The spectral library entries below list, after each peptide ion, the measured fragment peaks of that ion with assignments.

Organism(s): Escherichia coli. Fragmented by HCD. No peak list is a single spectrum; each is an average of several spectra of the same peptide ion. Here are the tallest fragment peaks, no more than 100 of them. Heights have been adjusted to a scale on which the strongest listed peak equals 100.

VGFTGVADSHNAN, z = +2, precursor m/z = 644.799
[120.080,58] [F immonium]
[129.066,2]
[129.102,24] [a2]
[130.085,5]
[133.042,2]
[133.060,4] [y1]
[136.076,12]
[145.060,3]
[147.113,10]
[157.097,6] [b2]
[158.092,4]
[159.075,3]
[159.091,2]
[169.133,2]
[171.075,2]
[173.129,5]
[175.119,17]
[176.105,3]
[177.103,4]
[183.150,11]
[186.087,3] [y2-H2O]
[187.071,2] [y2-NH3]
[197.128,4]
[201.124,6]
[205.096,3]
[209.104,4]
[211.145,12]
[213.122,3]
[215.138,2]
[215.770,6]
[215.792,5]
[216.134,6]
[221.128,5]
[223.155,4]
[225.097,6]
[226.118,3]
[228.134,4] [int(GVA)]
[230.151,3]
[231.112,3]
[234.145,28]
[235.145,3]
[240.097,2]
[240.132,2] [int(TGV-H2O)]
[246.180,2]
[248.161,2]
[249.124,7]
[251.150,4]
[252.107,2]
[258.144,5] [int(TGV)]
[259.143,5]
[272.135,5]
[273.118,6]
[288.134,6]
[298.176,21]
[301.127,3]
[303.177,2]
[304.165,6] [b3]
[339.140,2] [int(SHN)]
[345.156,3]
[360.192,4]
[361.196,6]
[377.217,3] [a4]
[383.165,3]
[385.214,4]
[386.202,2]
[387.201,4] [b4-H2O]
[405.213,3] [b4]
[410.178,3] [int(SHNA)]
[411.162,3] [int(ADSH)]
[416.225,2]
[426.271,5]
[432.220,2]
[434.240,4] [a5]
[438.175,3] [y4-NH3]
[442.303,4]
[444.227,4] [b5-H2O]
[444.282,100]
[455.200,7] [y4]
[462.234,4] [b5]
[497.217,2]
[542.231,9] [y5]
[548.282,3]
[567.254,3]
[596.243,6]
[627.346,10]
[628.330,10]
[635.804,2]
[657.266,4]
[661.365,2]
[681.297,3]
[711.267,6] [y7-NH3]
[728.295,13] [y7]
[752.332,5]
[827.374,4]
[853.385,3]
[867.355,4] [y9-NH3]
[884.385,10] [y9]
[904.455,5]
[985.437,7] [y10]
[1017.541,2]
How sure: confident

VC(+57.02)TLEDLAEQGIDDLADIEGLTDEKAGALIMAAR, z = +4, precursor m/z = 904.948
[260.107,7] [b2]
[263.141,5]
[286.140,5] [int(GID)]
[317.193,10] [y3]
[334.179,5]
[352.191,12]
[361.154,11] [b3]
[382.211,5]
[401.164,9] [int(GIDD)]
[446.244,9] [a4]
[448.236,24] [y4]
[456.229,11] [b4-H2O]
[474.238,11] [b4]
[501.297,5] [y10++]
[512.200,7]
[529.219,7]
[530.210,9]
[561.319,21] [y5]
[575.289,5] [a5]
[585.274,9] [b5-H2O]
[603.282,12] [b5]
[623.336,9] [y12++]
[658.272,5]
[673.859,17] [y13++]
[674.391,18]
[700.299,10] [b6-H2O]
[703.373,5]
[718.310,12] [b6]
[729.303,7]
[730.415,9]
[730.906,7]
[745.441,5] [y7]
[758.913,56] [y15++]
[771.347,5]
[802.461,40] [y8]
[803.480,15]
[813.382,10] [b7-H2O]
[814.427,15] [y16-H2O++]
[815.417,7]
[823.434,63] [y16++]
[831.393,22] [b7]
[843.407,5]
[844.408,5]
[857.108,6]
[873.501,42] [y9]
[879.976,36] [y17++]
[884.421,9] [b8-H2O]
[902.427,21] [b8]
[928.976,6] [y18-NH3++]
[931.484,5]
[937.490,80] [y18++]
[964.004,6] [y19-H2O++]
[973.007,100] [y19++]
[1001.599,17] [y10]
[1002.615,6] [y10 isotope]
[1013.468,5] [b9-H2O]
[1028.469,5]
[1029.555,17] [y20++]
[1031.466,12] [b9]
[1032.456,6] [b9 isotope]
[1087.063,25] [y21++]
[1130.637,20] [y11]
[1135.581,9] [y22-H2O++]
[1143.550,5]
[1144.576,70] [y22++]
[1159.527,10] [b10]
[1198.566,6]
[1201.119,6] [y23++]
[1201.614,11] [y23++ isotope]
[1216.554,24] [b11]
[1229.637,27] [y24++]
[1245.665,16] [y12]
[1285.158,8]
[1329.644,7] [b12]
[1346.710,25] [y13]
[1358.685,5]
[1394.204,6]
[1516.819,15] [y15]
[1559.695,19] [b14]
[1645.861,8] [y16]
[1858.819,5]
How sure: confident